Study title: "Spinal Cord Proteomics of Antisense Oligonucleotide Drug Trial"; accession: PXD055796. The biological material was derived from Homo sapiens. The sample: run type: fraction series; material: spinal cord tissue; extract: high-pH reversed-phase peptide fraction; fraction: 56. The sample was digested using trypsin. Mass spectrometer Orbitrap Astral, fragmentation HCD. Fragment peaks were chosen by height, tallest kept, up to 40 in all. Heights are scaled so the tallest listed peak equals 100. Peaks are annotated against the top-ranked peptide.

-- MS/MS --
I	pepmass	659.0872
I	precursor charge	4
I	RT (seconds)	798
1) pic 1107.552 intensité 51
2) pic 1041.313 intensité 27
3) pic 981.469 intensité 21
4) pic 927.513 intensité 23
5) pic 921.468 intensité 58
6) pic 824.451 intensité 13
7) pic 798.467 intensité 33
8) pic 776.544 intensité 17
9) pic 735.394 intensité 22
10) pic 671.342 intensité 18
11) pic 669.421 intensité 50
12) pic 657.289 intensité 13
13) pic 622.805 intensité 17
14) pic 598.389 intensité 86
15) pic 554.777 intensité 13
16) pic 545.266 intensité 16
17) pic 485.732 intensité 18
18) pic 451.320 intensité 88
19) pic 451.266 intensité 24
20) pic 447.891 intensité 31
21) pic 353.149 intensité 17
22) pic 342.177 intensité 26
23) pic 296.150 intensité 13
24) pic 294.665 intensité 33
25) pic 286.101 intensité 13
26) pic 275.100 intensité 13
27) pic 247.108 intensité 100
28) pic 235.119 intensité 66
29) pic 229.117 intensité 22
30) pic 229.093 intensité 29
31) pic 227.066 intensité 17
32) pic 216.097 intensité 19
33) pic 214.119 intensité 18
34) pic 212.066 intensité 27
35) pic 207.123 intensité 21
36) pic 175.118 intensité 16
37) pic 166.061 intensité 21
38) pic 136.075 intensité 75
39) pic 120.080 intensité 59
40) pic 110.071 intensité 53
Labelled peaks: y1 +K[TMTpro] = 451.320; y2 +F = 598.389; y3 +A = 669.421; y4 +E = 798.467; y5 +E = 927.513; b2 +NN = 229.093; b3 +L = 342.177; b2-NH3 = 212.066; immonium F = 120.080
Top hit: NNLSFIETSALDSTNVEEAFK[TMTpro]
Match confidence: 90%
PTMs: a TMTpro tag on K21 | Monoisotopic mass: 2632.3193 Da | Mass error: +0.2 ppm | Share of listed intensity explained: 32% | Cleavages seen: 7 of 20 | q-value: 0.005 | Protein: Ras-related protein Rab-11B (RAB11B, Q15907) | Position in protein: 146-166 | Precursor neutral mass: 2632.320 Da